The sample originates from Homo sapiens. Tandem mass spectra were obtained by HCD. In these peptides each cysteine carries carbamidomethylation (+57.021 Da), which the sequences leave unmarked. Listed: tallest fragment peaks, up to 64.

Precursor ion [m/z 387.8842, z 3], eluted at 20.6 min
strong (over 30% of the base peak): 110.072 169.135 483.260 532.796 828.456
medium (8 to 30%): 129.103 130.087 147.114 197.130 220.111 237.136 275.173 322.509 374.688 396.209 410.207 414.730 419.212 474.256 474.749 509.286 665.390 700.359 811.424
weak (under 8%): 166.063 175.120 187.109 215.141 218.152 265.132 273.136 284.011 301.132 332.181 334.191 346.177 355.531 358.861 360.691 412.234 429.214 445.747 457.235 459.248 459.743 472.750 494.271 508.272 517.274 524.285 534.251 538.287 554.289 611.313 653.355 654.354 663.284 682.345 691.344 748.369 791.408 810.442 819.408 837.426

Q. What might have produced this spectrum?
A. PVHYRPHGAK
P(correct): 99%

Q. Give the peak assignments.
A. 483.260: y(8)++, 169.135: a(2)+, 110.072: H immonium, 828.456: y(7)+, 532.796: y(9)++, 322.509: y(8)+++, 414.730: y(7)++, 129.103: y(1)-H2O+, 130.087: y(1)-NH3+, 147.114: y(1)+, 237.136: internal VH, 275.173: y(3)+, 474.749: y(8)-NH3++, 197.130: b(2)+, 665.390: y(6)+, 811.424: y(7)-NH3+, 509.286: y(5)+, 472.750: b(8)++, 457.235: internal HYR, 273.136: internal HY-CO, 334.191: b(3)+, 301.132: internal HY, 355.531: y(9)+++, 218.152: y(2)+, 508.272: b(9)++, 412.234: y(4)+, 653.355: b(5)+, 524.285: y(9)-NH3++, 554.289: internal HYRP